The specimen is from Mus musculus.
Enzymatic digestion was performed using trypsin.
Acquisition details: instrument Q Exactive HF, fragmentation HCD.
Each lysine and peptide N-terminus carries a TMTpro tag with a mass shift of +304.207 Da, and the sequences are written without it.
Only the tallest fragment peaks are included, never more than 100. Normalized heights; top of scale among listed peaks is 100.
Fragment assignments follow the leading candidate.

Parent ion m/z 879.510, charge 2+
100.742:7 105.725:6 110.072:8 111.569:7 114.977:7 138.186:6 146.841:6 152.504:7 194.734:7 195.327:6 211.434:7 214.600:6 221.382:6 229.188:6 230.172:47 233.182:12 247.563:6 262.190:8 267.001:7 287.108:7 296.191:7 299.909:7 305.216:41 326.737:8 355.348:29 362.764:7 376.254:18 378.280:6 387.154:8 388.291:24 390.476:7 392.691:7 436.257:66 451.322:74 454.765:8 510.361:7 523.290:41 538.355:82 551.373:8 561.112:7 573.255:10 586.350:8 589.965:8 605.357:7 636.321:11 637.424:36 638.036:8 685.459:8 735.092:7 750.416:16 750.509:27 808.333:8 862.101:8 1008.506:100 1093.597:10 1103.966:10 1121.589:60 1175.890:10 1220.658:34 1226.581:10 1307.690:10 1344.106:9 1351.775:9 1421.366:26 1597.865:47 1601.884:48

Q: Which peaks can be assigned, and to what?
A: 451.322: y1 +K | 538.355: y2 +S | 637.424: y3 +V | 750.509: y4 +I | 436.257: b1 +M | 523.290: b2 +S | 750.416: b4 +VQ | 1008.506: b6 +EE | 1121.589: b7 +I | 1220.658: b8 +V | 1307.690: b9 +S | 1093.597: a7 | 387.154: int(QEE) | 305.216: intact tag

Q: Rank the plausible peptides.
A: MSVQEEIVSK (prob. 99%)

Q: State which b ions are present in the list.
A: b1, b2, b4, b6, b7, b8 and b9.

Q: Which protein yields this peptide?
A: Cysteine-rich secretory protein 1 (Crisp1, Q03401), residues 36 to 45.

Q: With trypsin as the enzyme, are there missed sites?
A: Missed sites: 0.

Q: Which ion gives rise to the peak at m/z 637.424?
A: The annotation at m/z 637.424 is y3, which stands for the last 3 residues (VSK), charge 1+.